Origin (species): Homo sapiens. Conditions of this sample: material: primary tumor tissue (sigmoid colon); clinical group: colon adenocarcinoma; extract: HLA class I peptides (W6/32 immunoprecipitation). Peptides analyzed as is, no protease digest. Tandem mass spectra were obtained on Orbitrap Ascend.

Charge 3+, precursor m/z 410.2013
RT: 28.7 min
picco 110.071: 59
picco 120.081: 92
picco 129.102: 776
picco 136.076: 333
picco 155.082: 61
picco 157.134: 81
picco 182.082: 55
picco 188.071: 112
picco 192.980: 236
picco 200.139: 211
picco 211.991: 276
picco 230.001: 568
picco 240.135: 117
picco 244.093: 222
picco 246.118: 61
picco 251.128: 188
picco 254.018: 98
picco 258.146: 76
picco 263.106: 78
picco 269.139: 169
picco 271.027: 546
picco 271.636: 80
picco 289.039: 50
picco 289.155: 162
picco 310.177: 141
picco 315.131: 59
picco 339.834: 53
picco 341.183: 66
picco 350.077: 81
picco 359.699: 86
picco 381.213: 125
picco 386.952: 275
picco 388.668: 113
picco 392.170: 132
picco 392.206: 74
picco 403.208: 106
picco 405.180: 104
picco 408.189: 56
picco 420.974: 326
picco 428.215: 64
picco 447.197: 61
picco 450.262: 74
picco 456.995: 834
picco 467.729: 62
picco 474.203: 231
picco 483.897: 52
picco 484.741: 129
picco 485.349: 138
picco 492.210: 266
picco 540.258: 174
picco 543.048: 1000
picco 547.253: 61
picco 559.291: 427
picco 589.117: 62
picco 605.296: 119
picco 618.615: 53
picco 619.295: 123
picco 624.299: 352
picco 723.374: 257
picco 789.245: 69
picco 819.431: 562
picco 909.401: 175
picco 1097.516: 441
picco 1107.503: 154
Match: KEM(ox)SIDQAKY
Match confidence: 99%
Formula: C52H85N13O19S; Error: +1.2 ppm; Matched intensity: 16%; Bond coverage: 7 of 9; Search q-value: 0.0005; Taxon: Homo sapiens; Neutral mass: 1227.582 Da
Peak annotations: [(624.299, "y_5"), (136.076, "immonium Y"), (492.210, "b_4"), (474.203, "b_4-18"), (310.177, "y_2"), (381.213, "y_3"), (605.296, "b_5"), (240.135, "b_2-18"), (405.180, "b_3"), (258.146, "b_2"), (341.183, "b_3-64"), (428.215, "b_4-64"), (182.082, "y_1")]